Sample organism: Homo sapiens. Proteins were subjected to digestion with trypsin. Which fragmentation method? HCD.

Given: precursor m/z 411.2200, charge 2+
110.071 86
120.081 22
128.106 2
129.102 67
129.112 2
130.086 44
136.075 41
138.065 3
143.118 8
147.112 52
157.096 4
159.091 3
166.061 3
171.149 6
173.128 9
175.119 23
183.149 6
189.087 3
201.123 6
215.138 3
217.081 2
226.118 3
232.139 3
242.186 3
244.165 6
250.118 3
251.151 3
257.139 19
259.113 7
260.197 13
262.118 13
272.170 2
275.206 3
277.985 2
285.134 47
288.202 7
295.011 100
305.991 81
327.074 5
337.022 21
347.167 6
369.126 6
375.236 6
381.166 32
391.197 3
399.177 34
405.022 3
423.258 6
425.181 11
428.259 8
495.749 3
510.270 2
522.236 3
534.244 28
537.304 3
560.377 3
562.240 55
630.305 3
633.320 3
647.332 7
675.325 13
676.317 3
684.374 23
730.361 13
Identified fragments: H immonium at 110.071 | F immonium at 120.081 | y1-H2O at 129.102 | y1-NH3 at 130.086 | Y immonium at 136.075 | y1 at 147.112 | y2-H2O at 242.186 | a2 at 257.139 | y2 at 260.197 | FN internal at 262.118 | b2 at 285.134 | b3-H2O at 381.166 | NYL internal at 391.197 | b3 at 399.177 | y3 at 423.258 | FNY internal at 425.181 | a4 at 534.244 | y4 at 537.304 | b4 at 562.240 | a5 at 647.332 | b5 at 675.325 | y5 at 684.374
Top candidate: HFNYLK (confidence 90%)
Modifications: none; Formula: C40H56N10O9; Monoisotopic mass: 820.4232 Da; Explained intensity: 61%; Protein match: Terminal nucleotidyltransferase 4B (TENT4B, Q8NDF8); Residues: 323-328; Observed mass: 820.425 Da; Residues whose order the peaks leave open: none